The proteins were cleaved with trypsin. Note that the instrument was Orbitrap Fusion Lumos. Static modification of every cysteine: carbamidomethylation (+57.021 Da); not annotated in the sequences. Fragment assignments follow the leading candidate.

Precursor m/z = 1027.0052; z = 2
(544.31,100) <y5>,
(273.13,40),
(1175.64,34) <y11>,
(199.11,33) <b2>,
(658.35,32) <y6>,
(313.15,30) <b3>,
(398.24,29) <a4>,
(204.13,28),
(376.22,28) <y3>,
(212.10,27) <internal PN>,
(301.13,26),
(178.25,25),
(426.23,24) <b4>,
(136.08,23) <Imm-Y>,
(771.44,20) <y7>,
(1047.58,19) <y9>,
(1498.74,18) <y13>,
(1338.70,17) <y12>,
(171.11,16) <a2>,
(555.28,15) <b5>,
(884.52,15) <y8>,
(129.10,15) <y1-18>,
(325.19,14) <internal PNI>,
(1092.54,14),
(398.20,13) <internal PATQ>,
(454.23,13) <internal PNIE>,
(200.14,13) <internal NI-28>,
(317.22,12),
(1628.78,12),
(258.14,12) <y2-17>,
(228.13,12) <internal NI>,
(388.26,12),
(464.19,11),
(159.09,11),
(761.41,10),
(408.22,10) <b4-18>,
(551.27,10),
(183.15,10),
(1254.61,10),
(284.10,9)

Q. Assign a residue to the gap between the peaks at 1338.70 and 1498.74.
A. Observed difference: 160.04. Matching residue: cysteine (C) with carbamidomethylation. Residue mass: 160.03.

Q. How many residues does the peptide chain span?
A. Residue count: 18.

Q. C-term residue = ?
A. Lysine, written K.

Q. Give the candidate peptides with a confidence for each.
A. TPNIECYGAYILNPATQK
Est. probability: 99%

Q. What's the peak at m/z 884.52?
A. The m/z 884.52 peak is y8, meaning the last 8 residues (ILNPATQK), charge 1+.

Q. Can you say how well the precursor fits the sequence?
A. We calculate m/z 1027.0066, so the error is -1.4 ppm.

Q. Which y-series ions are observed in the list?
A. y3, y5, y6, y7, y8, y9, y11, y12 and y13.